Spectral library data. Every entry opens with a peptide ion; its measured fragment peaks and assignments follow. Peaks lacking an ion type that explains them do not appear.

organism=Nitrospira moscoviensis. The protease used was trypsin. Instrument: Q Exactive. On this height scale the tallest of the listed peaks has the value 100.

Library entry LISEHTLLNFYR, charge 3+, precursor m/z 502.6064
(110.071, 89%) = H immonium,(112.087, 4%) = R-NH3 immonium,(120.080, 17%) = F immonium,
(136.075, 12%) = Y immonium,(158.092, 8%) = y1-NH3+,(175.118, 33%) = y1+,
(199.180, 100%) = a2+,(221.102, 6%) = internal HT-H2O,(227.174, 13%) = b2+,
(228.133, 4%) = internal LN,(234.123, 5%) = internal NF-CO,(239.113, 18%) = internal HT,
(249.097, 5%) = internal EH-H2O,(262.118, 5%) = internal NF,(267.107, 9%) = internal EH,
(321.153, 9%) = y2-NH3+,(336.128, 16%) = internal SEH-H2O,(338.181, 10%) = y2+,
(354.138, 17%) = internal SEH,(455.187, 13%) = internal SEHT,(468.225, 4%) = y3-NH3+,
(485.248, 11%) = y3+,(523.280, 37%) = y8-H2O++,(532.287, 15%) = y8++,
(582.262, 6%) = y4-NH3+,(599.291, 31%) = y4+,(631.317, 10%) = y10-H2O++,
(640.320, 6%) = y10++,(663.336, 4%) = b6-H2O+,(681.353, 6%) = b6+,
(712.373, 34%) = y5+,(825.456, 40%) = y6+,(909.480, 5%) = y7-NH3+,
(926.503, 50%) = y7+,(1063.562, 9%) = y8+
Estimated probability: 0.99